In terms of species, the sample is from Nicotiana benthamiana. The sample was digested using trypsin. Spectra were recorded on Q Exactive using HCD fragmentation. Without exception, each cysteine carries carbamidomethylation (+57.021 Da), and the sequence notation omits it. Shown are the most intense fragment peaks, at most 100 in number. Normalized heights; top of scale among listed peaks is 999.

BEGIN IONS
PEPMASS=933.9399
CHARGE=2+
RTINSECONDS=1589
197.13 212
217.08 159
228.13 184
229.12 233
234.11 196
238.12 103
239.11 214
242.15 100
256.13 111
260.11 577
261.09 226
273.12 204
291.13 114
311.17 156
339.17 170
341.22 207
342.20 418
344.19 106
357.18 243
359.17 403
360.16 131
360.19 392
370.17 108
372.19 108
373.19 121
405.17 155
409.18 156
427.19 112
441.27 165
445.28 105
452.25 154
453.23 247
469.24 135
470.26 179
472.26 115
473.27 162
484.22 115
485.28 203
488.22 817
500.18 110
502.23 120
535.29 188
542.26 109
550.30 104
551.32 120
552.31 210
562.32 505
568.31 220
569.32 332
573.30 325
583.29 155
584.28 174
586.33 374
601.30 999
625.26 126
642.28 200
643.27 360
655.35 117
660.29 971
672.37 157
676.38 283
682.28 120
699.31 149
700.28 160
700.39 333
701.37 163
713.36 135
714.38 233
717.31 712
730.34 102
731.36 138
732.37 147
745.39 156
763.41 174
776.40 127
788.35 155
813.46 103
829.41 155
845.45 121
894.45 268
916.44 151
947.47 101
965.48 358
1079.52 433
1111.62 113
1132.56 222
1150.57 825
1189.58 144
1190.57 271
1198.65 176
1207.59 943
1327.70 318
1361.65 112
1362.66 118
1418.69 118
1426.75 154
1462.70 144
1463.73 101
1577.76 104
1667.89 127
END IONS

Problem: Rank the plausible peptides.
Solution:
#1 HTGPGILSMANAGPGTNGSQ [secure]

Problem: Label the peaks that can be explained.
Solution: 217.08: y2-NH3; 234.11: y2; 238.12: int(TGP-H2O); 239.11: b2; 256.13: int(TGP); 273.12: y3-H2O; 291.13: y3; 370.17: int(PGTN); 405.17: y4; 427.19: int(PGTNG); 488.22: y5-H2O; 642.28: y7-H2O; 643.27: y7-NH3; 660.29: y7; 676.38: b7; 699.31: y8-H2O; 700.28: y8-NH3; 717.31: y8; 745.39: b8-H2O; 763.41: b8; 788.35: y9; 894.45: b9; 947.47: b10-H2O; 965.48: b10; 1079.52: b11; 1132.56: b12-H2O; 1150.57: b12; 1189.58: b13-H2O; 1190.57: b13-NH3; 1207.59: b13; 1361.65: b15; 1362.66: b15 isotope; 1462.70: b16

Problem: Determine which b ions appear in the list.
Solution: b2, b7, b8, b9, b10, b11, b12, b13, b15 and b16.

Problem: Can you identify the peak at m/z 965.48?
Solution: The annotation at m/z 965.48 is b10, which stands for the first 10 residues (HTGPGILSMA), charge 1+.

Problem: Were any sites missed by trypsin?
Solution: The peptide contains none.